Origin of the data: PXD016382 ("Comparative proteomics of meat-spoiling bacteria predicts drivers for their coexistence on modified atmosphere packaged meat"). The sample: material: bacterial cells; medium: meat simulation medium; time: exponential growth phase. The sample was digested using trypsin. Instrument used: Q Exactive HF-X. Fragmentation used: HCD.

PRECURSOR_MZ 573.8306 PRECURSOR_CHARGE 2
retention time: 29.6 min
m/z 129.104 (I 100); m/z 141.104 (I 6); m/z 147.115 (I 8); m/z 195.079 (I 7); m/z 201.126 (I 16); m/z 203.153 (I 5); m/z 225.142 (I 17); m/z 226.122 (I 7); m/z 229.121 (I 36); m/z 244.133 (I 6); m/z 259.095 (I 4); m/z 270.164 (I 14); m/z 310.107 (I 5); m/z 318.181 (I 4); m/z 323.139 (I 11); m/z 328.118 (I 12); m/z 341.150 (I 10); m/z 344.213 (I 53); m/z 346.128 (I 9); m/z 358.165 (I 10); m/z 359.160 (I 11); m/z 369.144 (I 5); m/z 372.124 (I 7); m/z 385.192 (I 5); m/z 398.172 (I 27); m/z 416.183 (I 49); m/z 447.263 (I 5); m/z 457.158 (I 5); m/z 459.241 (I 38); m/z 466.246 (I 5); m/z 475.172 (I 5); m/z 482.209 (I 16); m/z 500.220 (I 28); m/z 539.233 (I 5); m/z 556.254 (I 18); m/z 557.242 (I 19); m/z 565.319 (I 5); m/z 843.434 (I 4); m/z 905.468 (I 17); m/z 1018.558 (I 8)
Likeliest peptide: KLTELDTQAK
Conf.: fair, 75%
Neutral mass: 1145.647 Da
Fragment assignments:
147.115: y1
201.126: y2-NH3
447.263: y4
565.319: parent-NH3^2
905.468: y8
1018.558: y9